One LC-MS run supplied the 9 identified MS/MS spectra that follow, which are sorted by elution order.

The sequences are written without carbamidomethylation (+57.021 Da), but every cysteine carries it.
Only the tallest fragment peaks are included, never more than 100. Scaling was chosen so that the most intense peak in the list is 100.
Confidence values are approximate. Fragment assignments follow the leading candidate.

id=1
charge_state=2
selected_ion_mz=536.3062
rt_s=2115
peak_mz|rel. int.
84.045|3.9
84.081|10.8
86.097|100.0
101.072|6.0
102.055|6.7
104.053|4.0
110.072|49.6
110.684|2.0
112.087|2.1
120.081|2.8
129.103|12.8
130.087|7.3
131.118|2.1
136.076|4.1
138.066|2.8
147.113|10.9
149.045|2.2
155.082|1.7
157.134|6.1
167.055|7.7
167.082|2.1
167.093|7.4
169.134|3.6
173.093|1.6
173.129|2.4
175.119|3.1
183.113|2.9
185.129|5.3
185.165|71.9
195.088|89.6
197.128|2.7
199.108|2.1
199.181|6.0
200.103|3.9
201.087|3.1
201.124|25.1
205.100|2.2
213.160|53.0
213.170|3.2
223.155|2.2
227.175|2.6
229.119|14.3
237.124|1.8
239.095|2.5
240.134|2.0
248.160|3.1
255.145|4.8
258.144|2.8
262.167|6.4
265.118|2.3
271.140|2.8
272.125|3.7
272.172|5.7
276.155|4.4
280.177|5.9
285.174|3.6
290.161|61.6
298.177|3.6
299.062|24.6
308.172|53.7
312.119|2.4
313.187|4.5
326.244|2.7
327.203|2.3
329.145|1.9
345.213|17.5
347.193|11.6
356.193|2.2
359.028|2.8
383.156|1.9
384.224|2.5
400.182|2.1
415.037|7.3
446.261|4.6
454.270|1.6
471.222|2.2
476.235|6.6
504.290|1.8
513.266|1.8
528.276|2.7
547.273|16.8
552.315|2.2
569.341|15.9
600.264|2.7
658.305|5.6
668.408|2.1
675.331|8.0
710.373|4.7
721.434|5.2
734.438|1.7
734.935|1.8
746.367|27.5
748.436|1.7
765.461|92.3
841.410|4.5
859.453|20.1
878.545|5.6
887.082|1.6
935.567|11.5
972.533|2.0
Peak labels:
ion	m/z
y1 +K	147.11
y2 +E	276.16
y3 +A	347.19
y4 +E	476.24
y5 +A	547.27
y6 +Q	675.33
y7 +A	746.37
y8 +I	859.45
y9 +L	972.53
b2 +VL	213.16
b3 +I	326.24
y1-H2O	129.10
y1-NH3	130.09
y2-H2O	258.14
y6-NH3	658.31
a2	185.17
internal AQA	271.14
internal AEA	272.13
internal IAQ	313.19
internal QAE	329.15
internal IAQA	384.22
internal AQAE	400.18
imm E-H2O	84.05
imm K-NH3	84.08
imm L/I	86.10
imm Q	101.07
imm E	102.06
Peptide matches:
  VLIAQAEAEK - near certain, 99%
PTMs: none
Precursor neutral mass: 1070.598 Da
Residues the ladder does not order: none
Likely also present: HGIPVPVTPR/2 at m/z 536.82, with y1 175.12, b2 195.09, y2 272.17, b3 308.17, b5 504.29, y5 569.34, y6 668.41, y7 765.46, y8 878.55, y9 935.57

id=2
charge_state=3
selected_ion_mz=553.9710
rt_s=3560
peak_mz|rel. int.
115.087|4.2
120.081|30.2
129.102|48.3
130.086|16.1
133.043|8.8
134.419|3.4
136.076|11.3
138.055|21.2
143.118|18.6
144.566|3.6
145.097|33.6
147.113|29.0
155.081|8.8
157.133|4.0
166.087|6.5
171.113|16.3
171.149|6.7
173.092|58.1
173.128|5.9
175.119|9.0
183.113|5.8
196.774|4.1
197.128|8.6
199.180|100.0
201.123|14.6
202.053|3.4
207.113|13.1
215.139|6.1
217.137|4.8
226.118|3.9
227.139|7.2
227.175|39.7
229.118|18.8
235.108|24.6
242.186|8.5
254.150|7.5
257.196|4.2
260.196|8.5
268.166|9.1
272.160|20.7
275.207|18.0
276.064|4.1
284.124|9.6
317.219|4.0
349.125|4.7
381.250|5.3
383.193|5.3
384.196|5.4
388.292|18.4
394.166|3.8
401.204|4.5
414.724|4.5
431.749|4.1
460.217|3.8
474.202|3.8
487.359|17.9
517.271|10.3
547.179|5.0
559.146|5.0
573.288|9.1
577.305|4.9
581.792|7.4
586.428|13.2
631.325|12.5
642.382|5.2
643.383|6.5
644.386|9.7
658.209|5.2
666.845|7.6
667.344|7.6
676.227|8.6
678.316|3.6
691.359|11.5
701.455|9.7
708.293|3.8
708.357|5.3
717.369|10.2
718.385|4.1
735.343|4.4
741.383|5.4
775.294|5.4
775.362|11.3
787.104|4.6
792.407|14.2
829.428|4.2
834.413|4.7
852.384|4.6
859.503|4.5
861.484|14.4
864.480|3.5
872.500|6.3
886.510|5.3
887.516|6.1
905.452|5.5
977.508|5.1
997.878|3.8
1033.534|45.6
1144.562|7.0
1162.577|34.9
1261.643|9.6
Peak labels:
ion	m/z
y1 +K	147.11
y2 +K	275.21
y3 +L	388.29
y4 +V	487.36
y5 +V	586.43
y6 +D	701.46
y7 +C	861.48
y9 +GD	1033.53
y9++	517.27
y10 +E	1162.58
y10++	581.79
y11 +V	1261.64
y11++	631.33
y12++ +A	666.85
y13++ +T	717.37
b2 +IL	227.18
y1-H2O	129.10
y1-NH3	130.09
y2-H2O	257.20
y10-H2O	1144.56
y13-H2O++	708.36
b4-H2O	381.25
a2	199.18
internal TAV-H2O	254.15
internal TAV	272.16
internal TAVE	401.20
internal CDVV	474.20
imm C(cam)	133.04
y12++ iso1	667.34
Peptide matches:
  ILTAVEGDCDVVLKK - near certain, 99%
PTMs: only the fixed ones
Precursor neutral mass: 1658.891 Da
Residues the ladder does not order: G7-D8

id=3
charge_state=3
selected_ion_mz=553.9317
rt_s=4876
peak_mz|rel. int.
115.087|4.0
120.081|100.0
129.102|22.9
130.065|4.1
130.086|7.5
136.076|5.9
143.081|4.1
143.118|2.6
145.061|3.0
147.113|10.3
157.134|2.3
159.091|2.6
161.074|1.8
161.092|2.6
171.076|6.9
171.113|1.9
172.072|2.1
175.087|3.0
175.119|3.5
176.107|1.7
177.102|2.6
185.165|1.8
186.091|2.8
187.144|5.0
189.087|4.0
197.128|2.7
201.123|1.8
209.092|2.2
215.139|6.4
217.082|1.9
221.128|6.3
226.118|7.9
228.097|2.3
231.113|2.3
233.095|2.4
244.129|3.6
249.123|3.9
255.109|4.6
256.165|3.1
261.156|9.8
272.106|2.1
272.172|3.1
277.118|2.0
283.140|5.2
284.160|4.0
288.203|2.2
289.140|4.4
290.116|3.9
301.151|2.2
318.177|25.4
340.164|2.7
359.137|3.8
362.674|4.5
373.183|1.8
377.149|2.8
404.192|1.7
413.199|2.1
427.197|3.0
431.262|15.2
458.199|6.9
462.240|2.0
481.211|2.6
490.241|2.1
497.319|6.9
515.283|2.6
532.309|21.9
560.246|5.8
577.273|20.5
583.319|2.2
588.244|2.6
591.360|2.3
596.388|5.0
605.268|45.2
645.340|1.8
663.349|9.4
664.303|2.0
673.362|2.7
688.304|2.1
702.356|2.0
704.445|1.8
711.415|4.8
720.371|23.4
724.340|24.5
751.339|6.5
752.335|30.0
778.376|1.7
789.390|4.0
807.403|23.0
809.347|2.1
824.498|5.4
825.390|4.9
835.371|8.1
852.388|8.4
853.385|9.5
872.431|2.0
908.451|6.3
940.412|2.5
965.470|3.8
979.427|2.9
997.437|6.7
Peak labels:
ion	m/z
y1 +K	147.11
y2 +N	261.16
y3 +G	318.18
y4 +L	431.26
y5 +T	532.31
y6 +M	663.35
y7 +G	720.37
y8 +S	807.40
y9 +T	908.45
b4	458.20
b5 +F	605.27
b6 +F	752.34
b7 +T	853.39
b7++	427.20
b8 +S	940.41
b9 +G	997.44
y1-H2O	129.10
y1-NH3	130.09
y2-NH3	244.13
y3-NH3	301.15
y5-NH3	515.28
y6-H2O	645.34
y7-H2O	702.36
y8-H2O	789.39
b2-NH3	255.11
b5-NH3	588.24
b7-H2O	835.37
b9-H2O	979.43
a3	373.18
a5	577.27
a6	724.34
a7	825.39
internal LG-CO	143.12
internal SG	145.06
internal TS-CO	161.09
internal TS-H2O	171.08
internal LG	171.11
internal GN	172.07
internal TL-CO	187.14
internal TS	189.09
internal TL-H2O	197.13
internal TL	215.14
internal FT-CO	221.13
internal FT-H2O	231.11
internal MT	233.10
internal FT	249.12
internal GMT-H2O	272.11
internal GMT	290.12
internal TSGM	377.15
internal EGFF	481.21
internal REGF	490.24
imm F	120.08
Peptide matches:
  DREGFFTSGMTLGNK - near certain, 99%
PTMs: none
Precursor neutral mass: 1658.773 Da
Residues the ladder does not order: D1-G4

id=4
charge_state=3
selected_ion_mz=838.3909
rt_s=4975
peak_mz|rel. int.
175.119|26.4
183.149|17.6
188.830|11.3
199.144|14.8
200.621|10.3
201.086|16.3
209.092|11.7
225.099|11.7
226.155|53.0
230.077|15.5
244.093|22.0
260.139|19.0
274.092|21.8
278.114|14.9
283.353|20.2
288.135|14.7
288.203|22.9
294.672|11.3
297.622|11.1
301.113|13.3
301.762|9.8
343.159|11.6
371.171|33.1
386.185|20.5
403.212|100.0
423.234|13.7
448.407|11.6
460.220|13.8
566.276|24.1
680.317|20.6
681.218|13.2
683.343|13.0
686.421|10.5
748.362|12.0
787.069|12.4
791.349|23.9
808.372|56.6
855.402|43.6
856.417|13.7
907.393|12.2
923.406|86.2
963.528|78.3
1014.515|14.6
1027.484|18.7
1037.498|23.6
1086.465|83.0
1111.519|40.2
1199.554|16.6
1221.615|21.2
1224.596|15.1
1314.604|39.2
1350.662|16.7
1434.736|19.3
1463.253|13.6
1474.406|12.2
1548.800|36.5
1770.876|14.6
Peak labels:
ion	m/z
y1 +R	175.12
y3 +PM	403.21
y4 +Y	566.28
y5 +N	680.32
y6 +Q	808.37
y7 +D	923.41
y8 +Y	1086.47
y9 +L	1199.55
y17++	1027.48
b2 +WT	288.14
b4 +TA	460.22
b9	1014.52
b12 +AND	1314.60
y3-NH3	386.19
y6-NH3	791.35
b3-H2O	371.17
a2	260.14
internal PK	226.16
internal ND	230.08
internal DQ	244.09
internal NY	278.11
internal AND	301.11
internal NDL	343.16
Peptide matches:
  WTTAPKPTMANDLYDQNYPMR - near certain, 99%
PTMs: none
Precursor neutral mass: 2512.151 Da
Residues the ladder does not order: W1-T2, T3-A4, P5-M9, A10-D12, P19-M20

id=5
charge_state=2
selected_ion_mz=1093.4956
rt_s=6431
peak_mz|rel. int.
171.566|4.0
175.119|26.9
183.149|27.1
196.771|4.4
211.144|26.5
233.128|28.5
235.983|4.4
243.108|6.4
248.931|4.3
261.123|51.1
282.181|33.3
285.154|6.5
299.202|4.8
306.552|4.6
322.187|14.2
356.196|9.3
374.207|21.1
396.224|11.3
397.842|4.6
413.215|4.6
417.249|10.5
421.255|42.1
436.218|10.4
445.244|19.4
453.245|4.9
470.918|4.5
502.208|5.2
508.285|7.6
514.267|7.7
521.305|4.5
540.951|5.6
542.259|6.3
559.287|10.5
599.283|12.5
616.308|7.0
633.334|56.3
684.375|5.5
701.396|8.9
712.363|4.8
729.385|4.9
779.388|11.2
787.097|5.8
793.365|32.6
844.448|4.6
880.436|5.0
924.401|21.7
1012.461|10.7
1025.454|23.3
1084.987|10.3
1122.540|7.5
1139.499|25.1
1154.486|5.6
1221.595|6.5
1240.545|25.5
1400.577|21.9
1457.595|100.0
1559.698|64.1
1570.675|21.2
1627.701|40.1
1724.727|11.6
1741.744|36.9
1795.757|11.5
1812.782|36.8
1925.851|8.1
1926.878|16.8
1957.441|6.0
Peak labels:
ion	m/z
y1 +R	175.12
y2 +F	322.19
y3 +V	421.26
y5 +PD	633.33
y6 +C	793.37
y7 +M	924.40
y8 +T	1025.45
y9 +N	1139.50
y10 +T	1240.55
y11 +C	1400.58
y12 +G	1457.60
y13 +L	1570.68
y14 +G	1627.70
y15 +N	1741.74
y16 +A	1812.78
y17 +I	1925.85
b2 +YP	261.12
b3 +I	374.21
b4 +A	445.24
b5 +N	559.29
b6 +G	616.31
b7 +L	729.39
y15-NH3	1724.73
y16-NH3	1795.76
b3-H2O	356.20
b5-NH3	542.26
b6-NH3	599.28
b7-NH3	712.36
a2	233.13
a4	417.25
a7	701.40
precursor-NH3++	1084.99
internal PI-CO	183.15
internal PI	211.14
internal ANG	243.11
internal PIA	282.18
internal NGL	285.15
internal PIAN	396.22
internal PIANG	453.25
Peptide matches:
  YPIANGLGCTNTMCPDVFR - near certain, 99%
PTMs: only the fixed ones
Precursor neutral mass: 2184.977 Da
Residues the ladder does not order: Y1-P2, P15-D16

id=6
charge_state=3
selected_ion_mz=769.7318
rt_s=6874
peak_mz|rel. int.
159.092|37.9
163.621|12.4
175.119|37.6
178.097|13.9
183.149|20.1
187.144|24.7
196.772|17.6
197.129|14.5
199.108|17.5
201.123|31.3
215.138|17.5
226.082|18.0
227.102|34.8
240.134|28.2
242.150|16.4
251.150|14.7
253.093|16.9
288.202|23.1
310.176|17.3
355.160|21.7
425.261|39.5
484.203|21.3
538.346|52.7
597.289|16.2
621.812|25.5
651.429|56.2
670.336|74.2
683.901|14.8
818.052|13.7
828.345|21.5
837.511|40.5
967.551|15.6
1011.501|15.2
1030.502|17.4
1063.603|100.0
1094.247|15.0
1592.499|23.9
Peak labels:
ion	m/z
y1 +R	175.12
y2 +L	288.20
y3 +H	425.26
y4 +I	538.35
y5 +L	651.43
y6 +W	837.51
y8 +PE	1063.60
b2-H2O	240.13
internal PE-CO	199.11
internal PE	227.10
internal IH	251.15
internal PEQ	355.16
internal PEQE	484.20
internal PEQEL	597.29
imm W	159.09
Peptide matches:
  EKPEQELFNEPEWLIHLR - very likely, 90%
PTMs: none
Precursor neutral mass: 2306.174 Da
Residues the ladder does not order: E1-E10, P11-E12

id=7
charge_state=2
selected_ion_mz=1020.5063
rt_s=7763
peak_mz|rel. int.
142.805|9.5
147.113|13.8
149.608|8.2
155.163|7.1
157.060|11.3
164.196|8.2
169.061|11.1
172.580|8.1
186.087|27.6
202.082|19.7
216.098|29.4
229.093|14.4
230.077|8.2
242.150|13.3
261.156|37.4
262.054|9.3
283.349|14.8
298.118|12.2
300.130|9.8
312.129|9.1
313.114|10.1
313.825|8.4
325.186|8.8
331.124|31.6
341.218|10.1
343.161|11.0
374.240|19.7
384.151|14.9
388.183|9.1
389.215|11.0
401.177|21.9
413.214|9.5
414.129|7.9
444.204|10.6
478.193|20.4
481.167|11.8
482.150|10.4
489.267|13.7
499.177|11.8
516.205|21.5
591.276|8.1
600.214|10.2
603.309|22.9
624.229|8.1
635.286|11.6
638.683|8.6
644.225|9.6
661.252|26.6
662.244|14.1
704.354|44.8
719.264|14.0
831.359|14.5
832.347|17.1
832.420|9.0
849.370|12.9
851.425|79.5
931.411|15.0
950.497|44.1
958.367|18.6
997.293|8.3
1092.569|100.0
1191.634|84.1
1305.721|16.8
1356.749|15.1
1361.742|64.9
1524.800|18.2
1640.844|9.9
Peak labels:
ion	m/z
y1 +K	147.11
y2 +N	261.16
y3 +I	374.24
y4 +D	489.27
y5 +N	603.31
y6 +T	704.35
y7 +F	851.43
y8 +V	950.50
y10 +AA	1092.57
y11 +V	1191.63
y13 +GL	1361.74
y14 +Y	1524.80
b2 +AN	186.09
b3 +N	300.13
b4 +T	401.18
b5 +D	516.21
b8 +YGL	849.37
b2-NH3	169.06
b4-NH3	384.15
b5-NH3	499.18
b6-H2O	661.25
b6-NH3	662.24
b7-NH3	719.26
b8-H2O	831.36
b8-NH3	832.35
b9-NH3	931.41
internal ND-CO	202.08
internal NT	216.10
internal NN	229.09
internal ND	230.08
internal VAA	242.15
internal NTD-H2O	313.11
internal NTD	331.12
internal GLVA	341.22
internal NDI	343.16
internal AAVF	389.22
internal FTND	478.19
Peptide matches:
  ANNTDYGLVAAVFTNDINK - near certain, 99%
PTMs: none
Precursor neutral mass: 2038.998 Da
Residues the ladder does not order: A1-N2, G7-L8

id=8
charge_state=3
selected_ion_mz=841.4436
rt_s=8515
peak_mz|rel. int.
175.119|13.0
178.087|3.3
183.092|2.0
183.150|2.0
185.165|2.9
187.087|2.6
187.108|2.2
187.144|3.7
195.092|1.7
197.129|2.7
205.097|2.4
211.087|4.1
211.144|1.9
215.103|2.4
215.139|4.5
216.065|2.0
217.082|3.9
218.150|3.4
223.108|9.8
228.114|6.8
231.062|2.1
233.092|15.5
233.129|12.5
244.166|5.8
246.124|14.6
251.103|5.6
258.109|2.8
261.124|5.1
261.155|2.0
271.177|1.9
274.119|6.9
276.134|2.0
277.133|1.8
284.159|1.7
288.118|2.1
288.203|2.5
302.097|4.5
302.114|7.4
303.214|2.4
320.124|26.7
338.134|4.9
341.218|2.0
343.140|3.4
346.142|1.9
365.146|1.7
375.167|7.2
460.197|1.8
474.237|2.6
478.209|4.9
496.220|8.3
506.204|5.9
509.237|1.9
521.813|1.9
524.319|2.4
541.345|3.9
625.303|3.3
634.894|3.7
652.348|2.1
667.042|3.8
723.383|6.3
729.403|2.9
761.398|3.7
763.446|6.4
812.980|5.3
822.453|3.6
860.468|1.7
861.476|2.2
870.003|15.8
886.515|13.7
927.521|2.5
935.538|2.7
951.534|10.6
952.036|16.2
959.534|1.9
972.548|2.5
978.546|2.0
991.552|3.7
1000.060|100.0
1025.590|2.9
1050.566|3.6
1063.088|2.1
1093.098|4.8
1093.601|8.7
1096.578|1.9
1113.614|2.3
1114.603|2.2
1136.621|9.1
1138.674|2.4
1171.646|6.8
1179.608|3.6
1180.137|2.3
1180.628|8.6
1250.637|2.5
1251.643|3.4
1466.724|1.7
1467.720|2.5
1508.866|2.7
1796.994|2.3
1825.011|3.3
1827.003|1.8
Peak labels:
ion	m/z
y1 +R	175.12
y2 +I	288.20
y5 +PGV	541.35
y5++	271.18
y8 +PTF	886.52
y9++ +R	521.81
y11++ +LL	634.89
y13++ +QE	763.45
y14++ +V	812.98
y15++ +N	870.00
y16++ +Y	951.53
y17++ +P	1000.06
y18++ +W	1093.10
y19++ +S	1136.62
y20++ +S	1180.14
b2 +YS	251.10
b3 +S	338.13
y5-NH3	524.32
y9-NH3	1025.59
y10-NH3	1138.67
y13-NH3	1508.87
y17-NH3++	991.55
b2-H2O	233.09
b3-H2O	320.12
b4-H2O	506.20
a2	223.11
internal PY-CO	233.13
internal SW-CO	246.12
internal QE	258.11
internal PY	261.12
internal SW	274.12
internal PYN	375.17
internal PYNV	474.24
y16++ iso1	952.04
y18++ iso1	1093.60
Peptide matches:
  YSSWPYNVQELLRPTFPGVIR - near certain, 99%
PTMs: none
Precursor neutral mass: 2521.309 Da
Residues the ladder does not order: Q9-E10, P14-F16, P17-V19

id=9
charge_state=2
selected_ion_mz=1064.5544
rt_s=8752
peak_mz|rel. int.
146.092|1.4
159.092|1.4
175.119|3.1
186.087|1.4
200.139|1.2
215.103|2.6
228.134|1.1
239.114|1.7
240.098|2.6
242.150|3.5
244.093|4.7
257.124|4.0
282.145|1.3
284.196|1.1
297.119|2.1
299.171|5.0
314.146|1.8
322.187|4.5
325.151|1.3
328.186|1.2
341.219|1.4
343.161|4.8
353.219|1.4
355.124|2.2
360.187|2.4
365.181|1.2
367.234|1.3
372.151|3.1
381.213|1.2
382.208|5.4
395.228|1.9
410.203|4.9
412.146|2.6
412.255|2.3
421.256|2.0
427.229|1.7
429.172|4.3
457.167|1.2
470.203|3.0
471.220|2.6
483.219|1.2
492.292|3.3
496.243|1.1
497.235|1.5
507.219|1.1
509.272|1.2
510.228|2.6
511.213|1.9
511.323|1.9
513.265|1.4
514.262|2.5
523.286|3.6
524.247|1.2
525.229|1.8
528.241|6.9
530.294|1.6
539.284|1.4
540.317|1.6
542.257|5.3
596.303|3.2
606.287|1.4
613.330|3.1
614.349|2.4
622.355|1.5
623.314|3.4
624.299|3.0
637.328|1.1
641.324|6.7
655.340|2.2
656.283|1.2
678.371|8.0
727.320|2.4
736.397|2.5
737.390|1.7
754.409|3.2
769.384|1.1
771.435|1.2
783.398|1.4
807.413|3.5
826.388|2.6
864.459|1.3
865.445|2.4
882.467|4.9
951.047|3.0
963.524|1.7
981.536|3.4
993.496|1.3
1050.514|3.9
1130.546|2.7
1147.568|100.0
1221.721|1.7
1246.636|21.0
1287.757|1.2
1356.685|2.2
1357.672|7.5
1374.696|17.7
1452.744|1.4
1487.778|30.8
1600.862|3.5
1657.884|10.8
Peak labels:
ion	m/z
y1 +R	175.12
y2 +F	322.19
y3 +V	421.26
y4 +A	492.29
y5 +W	678.37
y6 +E	807.41
y7 +W	993.50
y8 +G	1050.51
y9 +P	1147.57
y10 +V	1246.64
y11 +Q	1374.70
y12 +L	1487.78
y13 +I	1600.86
y14 +G	1657.88
b2 +VD	215.10
b3 +Q	343.16
b4 +Q	471.22
b5 +G	528.24
b6 +I	641.32
b7 +L	754.41
b8 +Q	882.47
b9 +V	981.54
y9-NH3	1130.55
y11-H2O	1356.69
y11-NH3	1357.67
b3-H2O	325.15
b5-H2O	510.23
b5-NH3	511.21
b6-H2O	623.31
b6-NH3	624.30
b7-H2O	736.40
b8-H2O	864.46
b8-NH3	865.45
b9-H2O	963.52
a6	613.33
internal QG	186.09
internal QV-CO	200.14
internal QV	228.13
internal LQ	242.15
internal DQ	244.09
internal QQ	257.12
internal GIL	284.20
internal QGI	299.17
internal QQG	314.15
internal LQV	341.22
internal DQQ	372.15
internal QVPG	382.21
internal QGIL	412.26
internal QQGI	427.23
internal DQQG	429.17
internal PGWE	470.20
internal PGWEW	656.28
internal PGWEWA	727.32
imm W	159.09
Peptide matches:
  VDQQGILQVPGWEWAVFR - near certain, 99%
PTMs: none
Precursor neutral mass: 2127.094 Da
Residues the ladder does not order: V1-D2

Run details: Biological source: Dicentrarchus labrax. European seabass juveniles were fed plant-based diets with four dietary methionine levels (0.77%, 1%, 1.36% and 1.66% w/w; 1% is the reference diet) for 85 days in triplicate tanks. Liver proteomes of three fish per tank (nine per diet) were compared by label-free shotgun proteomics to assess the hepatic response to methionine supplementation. The sample: material: liver; time: 85 days of feeding. Cleavage enzyme: trypsin. Measurements were performed with Q Exactive as the instrument.